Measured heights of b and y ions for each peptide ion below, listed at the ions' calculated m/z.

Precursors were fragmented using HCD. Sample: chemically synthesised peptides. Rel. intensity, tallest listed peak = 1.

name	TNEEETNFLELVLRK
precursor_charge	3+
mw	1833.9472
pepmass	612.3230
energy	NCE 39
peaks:
757.4930 / 1.000 <y6>
216.0979 / 0.631 <b2>
870.5771 / 0.601 <y7>
628.4504 / 0.592 <y5>
515.3664 / 0.395 <y4>
416.2980 / 0.296 <y3>
1017.6455 / 0.283 <y8>
1131.6885 / 0.155 <y9>
303.2139 / 0.154 <y2>
345.1405 / 0.135 <b3>
1232.7361 / 0.102 <y10>
474.1831 / 0.091 <b4>
603.2256 / 0.084 <b5>
509.3264 / 0.055 <y8++>
616.8717 / 0.055 <y10++>
1361.7787 / 0.046 <y11>
147.1128 / 0.041 <y1>
566.3478 / 0.040 <y9++>
818.3163 / 0.034 <b7>
435.7922 / 0.032 <y7++>
681.3930 / 0.030 <y11++>
965.3847 / 0.028 <b8>
314.7289 / 0.025 <y5++>
258.1868 / 0.016 <y4++>
704.2733 / 0.015 <b6>
379.2502 / 0.013 <y6++>
745.9143 / 0.013 <y12++>
1490.8213 / 0.010 <y12>

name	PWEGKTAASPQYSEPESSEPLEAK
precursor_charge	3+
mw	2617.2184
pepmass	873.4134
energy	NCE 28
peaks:
1086.5314 / 1.000 <y10>
543.7693 / 0.422 <y10++>
557.3293 / 0.284 <y5>
928.4523 / 0.207 <b9>
845.8940 / 0.189 <y15++>
841.4203 / 0.169 <b8>
1302.6060 / 0.144 <y12>
766.8544 / 0.136 <b14++>
860.4360 / 0.124 <y8>
1532.7015 / 0.120 <b14>
284.1393 / 0.119 <b2>
577.2855 / 0.117 <b11++>
658.8171 / 0.115 <b12++>
773.4039 / 0.096 <y7>
1168.0504 / 0.088 <y22++>
1153.5636 / 0.086 <b11>
702.3331 / 0.081 <b13++>
1215.5740 / 0.076 <y11>

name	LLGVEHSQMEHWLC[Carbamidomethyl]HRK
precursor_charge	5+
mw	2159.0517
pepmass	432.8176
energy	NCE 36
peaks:
713.3875 / 1.000 <y5>
600.3035 / 0.833 <y4>
899.4669 / 0.810 <y6>
147.1128 / 0.374 <y1>
440.2728 / 0.297 <y3>
756.3533 / 0.278 <y11++>
583.2878 / 0.264 <y8++>
1036.5258 / 0.260 <y7>
518.7665 / 0.251 <y7++>
227.1754 / 0.203 <b2>
303.2139 / 0.170 <y2>
450.2371 / 0.162 <y6++>
648.8080 / 0.083 <y9++>
550.2576 / 0.065 <y12+++>